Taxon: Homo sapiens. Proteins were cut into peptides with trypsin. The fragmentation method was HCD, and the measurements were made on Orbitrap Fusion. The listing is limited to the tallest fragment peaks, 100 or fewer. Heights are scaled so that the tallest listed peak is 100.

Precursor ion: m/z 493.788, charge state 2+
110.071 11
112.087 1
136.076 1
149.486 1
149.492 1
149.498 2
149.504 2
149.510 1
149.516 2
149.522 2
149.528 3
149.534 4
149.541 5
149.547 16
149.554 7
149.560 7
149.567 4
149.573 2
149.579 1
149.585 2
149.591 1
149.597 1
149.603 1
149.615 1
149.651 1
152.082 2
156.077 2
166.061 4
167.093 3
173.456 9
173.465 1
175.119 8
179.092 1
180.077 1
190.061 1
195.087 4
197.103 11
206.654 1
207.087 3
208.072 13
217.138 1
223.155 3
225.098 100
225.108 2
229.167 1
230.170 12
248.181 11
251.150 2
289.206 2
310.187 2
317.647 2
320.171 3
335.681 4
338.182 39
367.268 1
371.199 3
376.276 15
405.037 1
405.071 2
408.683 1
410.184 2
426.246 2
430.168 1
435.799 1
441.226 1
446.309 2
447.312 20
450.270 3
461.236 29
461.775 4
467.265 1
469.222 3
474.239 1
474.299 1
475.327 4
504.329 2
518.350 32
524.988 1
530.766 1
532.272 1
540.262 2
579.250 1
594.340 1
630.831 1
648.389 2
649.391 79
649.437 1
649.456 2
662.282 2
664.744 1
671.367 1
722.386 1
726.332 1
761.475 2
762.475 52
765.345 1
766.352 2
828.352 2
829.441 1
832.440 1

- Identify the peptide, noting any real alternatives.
  SHIMAAK[TMT6plex]
Estimated probability: 0.99

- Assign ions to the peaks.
  b2	225.098
y4	649.391
y5	762.475
b3	338.182
y3	518.350
y2	447.312
y1	376.276
cleaved tag	230.170
H immonium	110.071
a2	197.103
b4	469.222
b3-H2O	320.171
y6 2+	450.270
b2-H2O	207.087
internal-HI-CO	223.155
internal-HI	251.150
b5	540.262
a3	310.187
a4	441.226